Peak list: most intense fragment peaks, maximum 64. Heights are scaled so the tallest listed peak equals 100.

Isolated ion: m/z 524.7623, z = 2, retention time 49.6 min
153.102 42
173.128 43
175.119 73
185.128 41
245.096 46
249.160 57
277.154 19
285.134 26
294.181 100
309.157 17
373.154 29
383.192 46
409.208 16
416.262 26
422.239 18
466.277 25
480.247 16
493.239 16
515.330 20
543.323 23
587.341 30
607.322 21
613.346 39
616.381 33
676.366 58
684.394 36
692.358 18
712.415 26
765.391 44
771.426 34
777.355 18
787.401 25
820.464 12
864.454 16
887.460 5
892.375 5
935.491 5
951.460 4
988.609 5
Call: PM[Oxidation]QPVADFK
Confidence in the match: 0.99
Modifications: oxidation on M2 | Molecular formula: C47H73N11O14S | Cleavages seen: 6 of 8
Fragment matches: 294.181 y2, 676.366 y6, 245.096 b2, 383.192 int(PVAD), 373.154 b3, 787.401 y7-NH3, 277.154 y2-NH3, 309.157 b3-CH4SO, 480.247 y4, 409.208 y3, 887.460 y8-CH4SO, 951.460 y8

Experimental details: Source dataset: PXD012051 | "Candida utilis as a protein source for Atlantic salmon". Sample: Salmo salar. Conditions of this sample: material: blood plasma. The digesting enzyme was trypsin. For these measurements the instrument was Q Exactive.